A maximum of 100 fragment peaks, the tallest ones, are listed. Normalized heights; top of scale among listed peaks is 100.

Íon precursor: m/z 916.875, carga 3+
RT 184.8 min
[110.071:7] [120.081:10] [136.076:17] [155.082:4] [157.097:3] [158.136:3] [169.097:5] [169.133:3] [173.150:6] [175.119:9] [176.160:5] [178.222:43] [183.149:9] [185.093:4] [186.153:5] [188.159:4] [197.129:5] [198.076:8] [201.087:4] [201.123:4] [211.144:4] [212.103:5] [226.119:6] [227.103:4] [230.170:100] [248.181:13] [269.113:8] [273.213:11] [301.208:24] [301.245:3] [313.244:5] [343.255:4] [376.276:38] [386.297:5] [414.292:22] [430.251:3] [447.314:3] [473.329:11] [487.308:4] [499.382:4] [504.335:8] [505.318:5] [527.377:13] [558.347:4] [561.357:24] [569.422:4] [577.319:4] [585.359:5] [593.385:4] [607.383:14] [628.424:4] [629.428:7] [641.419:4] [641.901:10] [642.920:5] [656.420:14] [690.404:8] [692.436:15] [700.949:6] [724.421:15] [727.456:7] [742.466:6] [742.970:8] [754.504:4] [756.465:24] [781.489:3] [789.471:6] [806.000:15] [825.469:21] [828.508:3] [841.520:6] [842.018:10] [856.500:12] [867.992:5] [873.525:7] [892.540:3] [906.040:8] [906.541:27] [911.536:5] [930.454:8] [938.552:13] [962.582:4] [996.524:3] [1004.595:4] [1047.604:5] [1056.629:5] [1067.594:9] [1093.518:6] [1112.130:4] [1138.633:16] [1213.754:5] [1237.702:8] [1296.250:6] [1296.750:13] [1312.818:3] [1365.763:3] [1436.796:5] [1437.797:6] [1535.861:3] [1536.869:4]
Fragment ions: [(376.276, "y1+"), (504.335, "y2+"), (561.357, "y3+"), (724.421, "y4+"), (825.469, "y5+"), (938.552, "y6+"), (1067.594, "y7+"), (1138.633, "y8+"), (1237.702, "y9+"), (1365.763, "y10+"), (1436.796, "y11+"), (1535.861, "y12+"), (301.208, "b1+"), (414.292, "b2+"), (527.377, "b3+"), (656.420, "b4+"), (727.456, "b5+"), (856.500, "b6+"), (1213.754, "b7+"), (607.383, "b7++"), (1312.818, "b8+"), (692.436, "b9++"), (756.465, "b10++"), (806.000, "b11++"), (841.520, "b12++"), (906.040, "b13++"), (962.582, "b14++"), (487.308, "y2-NH3+"), (1004.595, "b15-NH3++"), (273.213, "a1+"), (386.297, "a2+"), (499.382, "a3+"), (628.424, "a4+"), (828.508, "a6+"), (201.087, "int EA"), (558.347, "int AEK[+229.1629]"), (136.076, "immonium Y"), (230.170, "cleaved tag"), (842.018, "b12++ iso1"), (1437.797, "y11+ iso1"), (1536.869, "y12+ iso1")]
Interpretation: [+229.1629]-ALIEAEK[+229.1629]VAQVAEITYGQK[+229.1629]
Confidence: 0.99
Monoisotopic mass: 2747.6042 Da; Share of listed intensity explained: 57%; Cleavages seen: 18 of 18; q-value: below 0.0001; Precursor neutral mass: 2747.603 Da; Residues the ladder does not order: none

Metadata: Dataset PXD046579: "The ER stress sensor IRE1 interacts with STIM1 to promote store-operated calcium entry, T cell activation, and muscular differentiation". This sample is of Mus musculus origin. Proteolysis was carried out with trypsin. Mass spectrometer: Orbitrap Fusion Lumos. Fragmentation method: HCD.